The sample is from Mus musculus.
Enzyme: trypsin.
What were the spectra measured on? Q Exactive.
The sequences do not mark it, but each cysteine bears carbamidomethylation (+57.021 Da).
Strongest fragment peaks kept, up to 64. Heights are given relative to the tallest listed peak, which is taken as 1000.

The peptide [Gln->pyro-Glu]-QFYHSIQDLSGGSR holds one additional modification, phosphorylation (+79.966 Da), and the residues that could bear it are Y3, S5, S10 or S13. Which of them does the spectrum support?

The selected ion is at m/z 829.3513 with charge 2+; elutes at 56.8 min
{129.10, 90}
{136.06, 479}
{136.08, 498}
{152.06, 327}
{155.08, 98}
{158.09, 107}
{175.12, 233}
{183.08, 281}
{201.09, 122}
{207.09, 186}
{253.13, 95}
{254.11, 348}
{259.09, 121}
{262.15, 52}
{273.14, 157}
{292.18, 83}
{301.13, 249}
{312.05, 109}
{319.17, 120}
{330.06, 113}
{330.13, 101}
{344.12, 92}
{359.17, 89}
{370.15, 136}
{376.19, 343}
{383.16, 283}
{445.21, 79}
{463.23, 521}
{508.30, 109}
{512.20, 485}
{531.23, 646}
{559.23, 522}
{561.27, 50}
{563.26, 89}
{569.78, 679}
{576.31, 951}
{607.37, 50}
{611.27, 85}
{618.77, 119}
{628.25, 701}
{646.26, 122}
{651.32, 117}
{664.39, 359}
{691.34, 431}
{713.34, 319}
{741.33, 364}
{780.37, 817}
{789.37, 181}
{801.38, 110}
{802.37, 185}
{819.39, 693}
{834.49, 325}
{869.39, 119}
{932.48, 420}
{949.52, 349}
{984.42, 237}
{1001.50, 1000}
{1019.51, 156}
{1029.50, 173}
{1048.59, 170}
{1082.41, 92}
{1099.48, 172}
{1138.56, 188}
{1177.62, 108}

S5 accounts for b4 at 559.23, y11^2 at 618.77 and y10 at 1099.48, which Y3 cannot do. Localization to S5 is in line with y5 at 463.23, y6 at 576.31 and y8 at 819.39; localization to S10 is not. Ion(s) y5 at 463.23, y6 at 576.31 and y8 at 819.39: match for S5, no match for S13. The modification is assigned to S5: [Gln->pyro-Glu]-QFYHS[Phospho]IQDLSGGSR.

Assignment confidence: almost certain
Assignments: 175.12 -> y1, 262.15 -> y2, 319.17 -> y3, 376.19 -> y4, 463.23 -> y5, 576.31 -> y6, 691.34 -> y7, 819.39 -> y8, 932.48 -> y9, 1099.48 -> y10, 618.77 -> y11^2, 559.23 -> b4, 158.09 -> y1-NH3, 359.17 -> y4-NH3, 445.21 -> y5-H2O, 801.38 -> y8-H2O, 802.37 -> y8-NH3, 1001.50 -> y10-H3PO4, 1138.56 -> y11-H3PO4, 569.78 -> y11-H3PO4^2, 651.32 -> y12-H3PO4^2, 628.25 -> b5-H3PO4, 741.33 -> b6-H3PO4, 869.39 -> b7-H3PO4, 984.42 -> b8-H3PO4, 531.23 -> a4, 780.37 -> prec-H3PO4^2, 273.14 -> int YH-CO, 301.13 -> int YH, 136.08 -> Y immonium